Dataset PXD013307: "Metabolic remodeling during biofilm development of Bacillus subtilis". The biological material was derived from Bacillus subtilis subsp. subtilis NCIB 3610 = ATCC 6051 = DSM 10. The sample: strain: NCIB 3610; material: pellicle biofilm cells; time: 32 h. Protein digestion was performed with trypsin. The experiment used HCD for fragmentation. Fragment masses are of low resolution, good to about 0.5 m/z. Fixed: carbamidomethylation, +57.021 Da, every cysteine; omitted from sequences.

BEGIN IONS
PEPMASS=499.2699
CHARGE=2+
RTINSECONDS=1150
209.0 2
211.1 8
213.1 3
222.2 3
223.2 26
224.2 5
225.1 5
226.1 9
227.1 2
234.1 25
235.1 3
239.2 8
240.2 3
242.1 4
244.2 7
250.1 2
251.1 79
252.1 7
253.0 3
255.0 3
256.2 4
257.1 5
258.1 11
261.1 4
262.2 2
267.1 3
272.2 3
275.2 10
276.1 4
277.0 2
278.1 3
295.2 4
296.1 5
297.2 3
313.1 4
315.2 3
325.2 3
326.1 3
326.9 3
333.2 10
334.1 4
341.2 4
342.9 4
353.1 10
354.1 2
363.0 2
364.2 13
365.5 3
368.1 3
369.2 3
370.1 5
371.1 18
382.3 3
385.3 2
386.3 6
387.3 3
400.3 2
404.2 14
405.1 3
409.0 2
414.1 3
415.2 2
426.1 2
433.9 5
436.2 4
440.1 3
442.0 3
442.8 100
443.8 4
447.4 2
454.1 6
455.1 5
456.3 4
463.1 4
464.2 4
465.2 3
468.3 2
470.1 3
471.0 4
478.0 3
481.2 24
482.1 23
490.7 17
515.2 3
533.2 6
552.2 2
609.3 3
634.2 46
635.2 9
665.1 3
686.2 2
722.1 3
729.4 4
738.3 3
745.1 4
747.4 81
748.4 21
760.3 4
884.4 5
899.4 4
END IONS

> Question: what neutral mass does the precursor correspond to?
996.525 Da, found by subtracting 1.00728 from the m/z and multiplying the difference by 2.

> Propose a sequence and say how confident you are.
IHITEAGEK (99%)

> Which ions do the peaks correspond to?
223.2 a2
234.1 b2-NH3
251.1 b2
258.1 y2-H2O or y5-H2O++
276.1 y2
315.2 y3-H2O
333.2 y3
364.2 b3
404.2 y4
405.1 y4 M+1
442.8 y8++
634.2 y6
635.2 y6 M+1
729.4 y7-H2O
747.4 y7
748.4 y7 M+1
884.4 y8

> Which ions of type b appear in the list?
b2 and b3.

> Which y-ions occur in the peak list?
y2, y3, y4, y6, y7 and y8.